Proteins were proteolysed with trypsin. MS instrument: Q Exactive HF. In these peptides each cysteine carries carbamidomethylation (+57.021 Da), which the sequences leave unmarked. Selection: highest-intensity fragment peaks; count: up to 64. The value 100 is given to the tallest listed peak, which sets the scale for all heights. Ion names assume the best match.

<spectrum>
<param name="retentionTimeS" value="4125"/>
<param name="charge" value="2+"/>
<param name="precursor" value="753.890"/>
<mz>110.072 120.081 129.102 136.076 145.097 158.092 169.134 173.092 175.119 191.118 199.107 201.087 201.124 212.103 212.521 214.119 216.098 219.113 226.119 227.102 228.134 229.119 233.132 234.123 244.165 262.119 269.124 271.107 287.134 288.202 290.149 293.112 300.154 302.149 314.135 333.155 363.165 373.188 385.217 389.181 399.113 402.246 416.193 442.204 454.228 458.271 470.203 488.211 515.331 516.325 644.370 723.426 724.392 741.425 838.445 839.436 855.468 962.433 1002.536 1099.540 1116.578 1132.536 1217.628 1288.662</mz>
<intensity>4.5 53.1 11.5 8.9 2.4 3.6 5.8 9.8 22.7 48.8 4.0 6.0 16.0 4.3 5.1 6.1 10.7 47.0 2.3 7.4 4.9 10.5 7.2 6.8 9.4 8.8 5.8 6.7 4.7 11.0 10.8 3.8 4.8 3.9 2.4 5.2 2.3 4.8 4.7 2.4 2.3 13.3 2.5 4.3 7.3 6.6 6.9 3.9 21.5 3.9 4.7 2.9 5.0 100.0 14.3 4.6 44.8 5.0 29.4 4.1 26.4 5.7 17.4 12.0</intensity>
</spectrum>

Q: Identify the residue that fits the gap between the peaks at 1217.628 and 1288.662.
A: The match is alanine (A): gap 71.034, residue mass 71.037.

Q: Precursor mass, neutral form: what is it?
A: From (m/z − 1.00728) × 2 we get 1505.765 Da.

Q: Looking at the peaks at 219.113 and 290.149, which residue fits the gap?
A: Peak-to-peak difference 71.036; matches alanine (A), residue mass 71.037.

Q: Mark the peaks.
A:
mz,ion
120.081,imm. F
145.097,internal AT-CO
158.092,y1-NH3
173.092,internal AT
175.119,y1
191.118,a2
199.107,internal PE-CO
212.103,internal NP
216.098,internal TN
219.113,b2
227.102,internal PE
228.134,internal IN
234.123,internal NF-CO
262.119,internal NF
269.124,internal ATN-H2O
287.134,internal ATN
288.202,y2
290.149,b3
363.165,internal TNF
373.188,b4-H2O
385.217,y3-NH3
402.246,y3
454.228,internal NPEI
488.211,b5-NH3
515.331,y4
644.370,y5
724.392,y6-NH3
741.425,y6
838.445,y7-NH3
855.468,y7
1002.536,y8
1116.578,y9
1217.628,y10
1288.662,y11

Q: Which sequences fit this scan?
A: AFATNFNPEINLR (confident, 99%)

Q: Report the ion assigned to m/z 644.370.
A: Peak at m/z 644.370, assigned y5: the last 5 residues (EINLR), charge 1+.